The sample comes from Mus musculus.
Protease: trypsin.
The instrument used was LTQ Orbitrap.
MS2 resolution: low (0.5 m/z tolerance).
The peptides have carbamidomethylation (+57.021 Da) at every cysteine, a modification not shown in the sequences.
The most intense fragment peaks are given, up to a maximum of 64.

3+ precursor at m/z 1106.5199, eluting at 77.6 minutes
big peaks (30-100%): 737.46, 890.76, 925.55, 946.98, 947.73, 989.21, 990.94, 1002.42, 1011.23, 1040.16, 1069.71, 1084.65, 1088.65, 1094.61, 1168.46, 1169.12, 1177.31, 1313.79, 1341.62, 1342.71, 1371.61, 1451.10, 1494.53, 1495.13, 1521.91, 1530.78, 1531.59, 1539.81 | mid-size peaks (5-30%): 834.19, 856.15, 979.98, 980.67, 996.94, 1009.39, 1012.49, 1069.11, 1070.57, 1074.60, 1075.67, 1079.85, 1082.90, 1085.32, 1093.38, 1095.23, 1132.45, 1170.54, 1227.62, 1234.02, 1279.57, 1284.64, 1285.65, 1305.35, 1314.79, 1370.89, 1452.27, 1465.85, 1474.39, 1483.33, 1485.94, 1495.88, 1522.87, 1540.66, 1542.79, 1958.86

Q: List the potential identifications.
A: EAESCDCLQGFQLTHSLGGGTGSGMGTLLISK[Label:13C(6)]
Estimated confidence: firm, 99%
Other possibilities: none

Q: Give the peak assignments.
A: y7 = 737.46, b7-18 = 834.19, y19^2 = 890.76, y9 = 925.55, y20^2 = 946.98, b17-18^2 = 979.98, b17^2 = 989.21, y29^3 = 996.94, y21^2 = 1011.23, y10 = 1012.49, y30^3 = 1040.16, y11 = 1069.71, y11 iso1 = 1070.57, b20^2 = 1074.60, y22^2 = 1084.65, b9 = 1093.38, b10-18 = 1132.45, y12 = 1170.54, y24^2 = 1177.31, y13 = 1227.62, y25^2 = 1234.02, b11-18 = 1279.57, y14 = 1284.64, y14 iso1 = 1285.65, y26^2 = 1313.79, y15 = 1341.62, y15 iso1 = 1342.71, y27^2 = 1371.61, y28^2 = 1451.10, b29-18^2 = 1474.39, b29^2 = 1483.33, y29-18^2 = 1485.94, y29^2 = 1495.13, b30^2 = 1539.81, b17-18 = 1958.86

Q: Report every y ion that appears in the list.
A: y7, y9, y10, y11, y12, y13, y14, y15, y19, y20, y21, y22, y24, y25, y26, y27, y28, y29 and y30.

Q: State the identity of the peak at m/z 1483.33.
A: m/z 1483.33, ion b29^2, the first 29 residues (EAESCDCLQGFQLTHSLGGGTGSGMGTLL), charge 2+.